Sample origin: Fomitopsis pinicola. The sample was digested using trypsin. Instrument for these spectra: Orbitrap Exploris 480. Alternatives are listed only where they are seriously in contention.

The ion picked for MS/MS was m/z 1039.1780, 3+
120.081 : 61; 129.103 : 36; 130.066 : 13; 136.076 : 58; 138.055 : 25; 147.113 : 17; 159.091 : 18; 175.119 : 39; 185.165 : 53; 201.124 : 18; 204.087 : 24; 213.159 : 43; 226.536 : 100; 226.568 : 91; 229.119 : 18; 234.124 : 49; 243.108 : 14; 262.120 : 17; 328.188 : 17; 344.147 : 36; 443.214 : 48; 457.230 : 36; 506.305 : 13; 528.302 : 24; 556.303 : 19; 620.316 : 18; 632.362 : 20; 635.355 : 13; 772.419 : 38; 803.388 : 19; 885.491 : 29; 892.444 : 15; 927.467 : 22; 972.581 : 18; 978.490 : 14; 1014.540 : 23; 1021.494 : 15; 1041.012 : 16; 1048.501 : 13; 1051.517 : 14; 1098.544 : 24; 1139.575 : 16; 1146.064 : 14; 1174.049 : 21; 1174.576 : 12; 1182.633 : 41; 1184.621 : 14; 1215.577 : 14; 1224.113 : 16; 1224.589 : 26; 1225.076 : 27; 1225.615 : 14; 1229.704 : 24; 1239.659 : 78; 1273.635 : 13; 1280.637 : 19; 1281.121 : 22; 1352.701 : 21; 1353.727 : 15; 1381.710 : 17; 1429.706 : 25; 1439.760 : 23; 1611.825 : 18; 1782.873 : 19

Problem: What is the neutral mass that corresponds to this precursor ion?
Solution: 3114.512 Da. Working: subtract the proton mass 1.00728 from the m/z, then multiply by 3.

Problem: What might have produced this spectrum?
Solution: VLDDIITDEFTAGDGNSLGPAEIHEFLAR
Assignment confidence: 0.99
Close rivals: none close

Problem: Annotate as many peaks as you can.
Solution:
175.119 → y1
506.305 → y4
635.355 → y5
772.419 → y6
885.491 → y7
1014.540 → y8
1182.633 → y10
1239.659 → y11
620.316 → y11++
1439.760 → y13
1782.873 → y17
927.467 → y18++
1051.517 → y20++
1280.637 → y24++
213.159 → b2
328.188 → b3
443.214 → b4
556.303 → b5
1215.577 → y23-NH3++
185.165 → a2
528.302 → a5
344.147 → internal-LDD
457.230 → internal-LDDI
120.081 → immonium F

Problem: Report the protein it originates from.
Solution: Proteasome subunit beta (FOMPIDRAFT_144359, S8FEL5, Fomitopsis schrenkii), residues 107 to 135.